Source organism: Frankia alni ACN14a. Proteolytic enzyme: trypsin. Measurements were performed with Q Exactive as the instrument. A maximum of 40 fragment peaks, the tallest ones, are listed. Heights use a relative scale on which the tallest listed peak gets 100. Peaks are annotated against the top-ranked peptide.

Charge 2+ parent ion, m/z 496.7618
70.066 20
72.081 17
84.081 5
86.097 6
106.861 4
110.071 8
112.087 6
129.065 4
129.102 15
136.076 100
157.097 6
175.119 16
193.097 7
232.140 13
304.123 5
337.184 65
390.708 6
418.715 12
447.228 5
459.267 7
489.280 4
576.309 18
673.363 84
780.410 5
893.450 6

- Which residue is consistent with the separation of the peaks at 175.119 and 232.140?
  Gap of 57.021 observed, consistent with residue mass 57.021 for glycine (G).

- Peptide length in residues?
  Its length is 9 residues.

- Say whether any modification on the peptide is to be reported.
  No, none.

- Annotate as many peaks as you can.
  175.119 y1+
232.140 y2+
489.280 y4+
576.309 y5+
673.363 y6+
337.184 y6++
418.715 y7++
893.450 y8+
447.228 y8++
157.097 b2+
129.102 a2+
70.066 immonium P
72.081 immonium V
84.081 immonium K-NH3
112.087 immonium R-NH3
136.076 immonium Y

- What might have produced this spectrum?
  {"VGYPSKEGR": 0.99}

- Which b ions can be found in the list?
  b2.

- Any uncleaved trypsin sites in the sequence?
  1, C-terminal to K6.

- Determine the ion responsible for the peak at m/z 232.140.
  m/z 232.140 corresponds to y2+, i.e. the last 2 residues (GR), charge 1+.

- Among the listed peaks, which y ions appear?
  y1, y2, y4, y5, y6, y7 and y8.